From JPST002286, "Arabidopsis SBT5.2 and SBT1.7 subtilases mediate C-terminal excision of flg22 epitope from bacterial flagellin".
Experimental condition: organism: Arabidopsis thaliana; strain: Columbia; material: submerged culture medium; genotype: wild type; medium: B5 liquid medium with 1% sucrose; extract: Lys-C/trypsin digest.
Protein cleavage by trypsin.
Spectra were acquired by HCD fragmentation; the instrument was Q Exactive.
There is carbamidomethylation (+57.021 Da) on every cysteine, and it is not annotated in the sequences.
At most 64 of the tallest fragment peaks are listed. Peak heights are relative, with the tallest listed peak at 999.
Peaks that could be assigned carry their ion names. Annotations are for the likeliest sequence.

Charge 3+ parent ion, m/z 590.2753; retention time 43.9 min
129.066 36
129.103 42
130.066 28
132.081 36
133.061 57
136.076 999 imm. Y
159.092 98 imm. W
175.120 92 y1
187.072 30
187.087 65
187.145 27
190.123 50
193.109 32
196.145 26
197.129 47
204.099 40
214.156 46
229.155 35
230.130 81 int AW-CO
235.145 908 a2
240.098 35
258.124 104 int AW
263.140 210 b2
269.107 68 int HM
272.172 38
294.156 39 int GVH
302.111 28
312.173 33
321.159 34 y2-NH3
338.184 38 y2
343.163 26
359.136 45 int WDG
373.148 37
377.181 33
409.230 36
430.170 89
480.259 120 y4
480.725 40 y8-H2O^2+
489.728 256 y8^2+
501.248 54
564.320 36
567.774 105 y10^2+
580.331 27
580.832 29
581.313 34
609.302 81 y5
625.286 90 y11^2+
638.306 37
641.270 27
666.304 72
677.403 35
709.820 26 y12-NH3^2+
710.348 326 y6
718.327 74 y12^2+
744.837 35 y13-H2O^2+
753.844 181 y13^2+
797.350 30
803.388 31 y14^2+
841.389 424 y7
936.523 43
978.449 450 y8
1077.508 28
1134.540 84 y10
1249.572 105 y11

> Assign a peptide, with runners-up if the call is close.
YVAWDGVHMTEAAYR
Reliability: 99%
Other possibilities: n/a